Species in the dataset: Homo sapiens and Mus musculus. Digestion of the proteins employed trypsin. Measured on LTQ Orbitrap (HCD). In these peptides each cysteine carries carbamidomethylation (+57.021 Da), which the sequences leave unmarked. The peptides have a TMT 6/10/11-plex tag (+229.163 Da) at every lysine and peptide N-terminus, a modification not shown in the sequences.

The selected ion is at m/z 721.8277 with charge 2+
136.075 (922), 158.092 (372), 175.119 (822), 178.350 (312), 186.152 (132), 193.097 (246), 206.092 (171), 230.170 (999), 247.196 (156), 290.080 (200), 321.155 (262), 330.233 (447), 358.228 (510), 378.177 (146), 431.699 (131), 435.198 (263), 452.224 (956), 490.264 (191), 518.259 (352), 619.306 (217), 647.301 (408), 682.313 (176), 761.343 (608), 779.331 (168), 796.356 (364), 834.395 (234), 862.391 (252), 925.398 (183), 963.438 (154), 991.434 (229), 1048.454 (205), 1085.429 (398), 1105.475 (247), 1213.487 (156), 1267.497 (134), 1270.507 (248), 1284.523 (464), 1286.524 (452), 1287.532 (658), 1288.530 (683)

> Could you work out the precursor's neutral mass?
1441.641 Da, the result of (m/z minus 1.00728) times 2.

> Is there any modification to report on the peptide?
Negative.

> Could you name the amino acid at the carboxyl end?
Arginine, symbol R.

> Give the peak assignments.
{"136.075": "Y immonium", "158.092": "y1-NH3", "175.119": "y1", "230.170": "tag ion", "290.080": "internal-CE", "321.155": "y2-NH3", "330.233": "a1", "358.228": "b1", "378.177": "y3-NH3", "435.198": "y4-NH3", "452.224": "y4", "490.264": "a2", "518.259": "b2", "619.306": "a3", "647.301": "b3", "682.313": "y6", "761.343": "b4", "779.331": "y7-NH3", "796.356": "y7", "834.395": "a5", "862.391": "b5", "925.398": "y8", "963.438": "a6", "991.434": "b6", "1048.454": "b7", "1085.429": "y9", "1105.475": "b8"}

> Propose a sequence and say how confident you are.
{"QCENTEGGYR": 0.99}

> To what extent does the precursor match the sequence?
Error in ppm: -3.5 (calculated m/z 721.8302).

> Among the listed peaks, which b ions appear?
b1, b2, b3, b4, b5, b6, b7 and b8.